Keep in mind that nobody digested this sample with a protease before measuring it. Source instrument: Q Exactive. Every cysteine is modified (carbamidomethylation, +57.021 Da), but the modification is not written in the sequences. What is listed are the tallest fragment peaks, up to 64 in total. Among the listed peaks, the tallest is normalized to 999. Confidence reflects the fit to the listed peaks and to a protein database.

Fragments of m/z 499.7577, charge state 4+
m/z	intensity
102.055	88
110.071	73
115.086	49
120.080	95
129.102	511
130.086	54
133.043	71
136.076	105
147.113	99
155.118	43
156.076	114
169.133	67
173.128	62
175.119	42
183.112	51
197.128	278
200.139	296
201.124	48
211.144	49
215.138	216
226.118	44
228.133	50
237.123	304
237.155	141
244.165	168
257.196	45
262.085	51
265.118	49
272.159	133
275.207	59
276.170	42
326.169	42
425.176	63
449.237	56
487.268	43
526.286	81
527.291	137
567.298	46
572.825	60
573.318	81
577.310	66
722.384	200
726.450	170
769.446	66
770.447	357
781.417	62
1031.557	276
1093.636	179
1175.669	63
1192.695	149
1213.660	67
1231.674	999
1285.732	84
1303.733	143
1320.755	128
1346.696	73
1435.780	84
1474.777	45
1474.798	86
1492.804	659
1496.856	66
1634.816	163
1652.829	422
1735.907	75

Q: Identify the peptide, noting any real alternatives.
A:
1) ELTCGDQVCRQVFKKK (0.99)

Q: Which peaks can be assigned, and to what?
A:
m/z 102.055: a1
m/z 120.080: imm F
m/z 129.102: y1-H2O
m/z 130.086: y1-NH3
m/z 133.043: imm C(cam)
m/z 147.113: y1
m/z 215.138: a2
m/z 257.196: y2-H2O
m/z 275.207: y2
m/z 326.169: b3-H2O
m/z 1093.636: y8
m/z 1175.669: y9-NH3
m/z 1192.695: y9
m/z 1303.733: y10-NH3
m/z 1320.755: y10
m/z 1435.780: y11
m/z 1474.798: y12-H2O
m/z 1492.804: y12
m/z 1634.816: y13-H2O
m/z 1652.829: y13

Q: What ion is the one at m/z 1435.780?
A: The annotation at m/z 1435.780 is y11, which stands for the last 11 residues (DQVCRQVFKKK), charge 1+.

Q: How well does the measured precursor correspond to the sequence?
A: That is an error of -0.7 ppm, since the calculated m/z is 499.7580.

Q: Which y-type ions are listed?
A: y1, y2, y8, y9, y10, y11, y12 and y13.

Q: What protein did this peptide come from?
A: Retinol-binding protein 2 (Rbp2, Q08652), residues 119 to 134.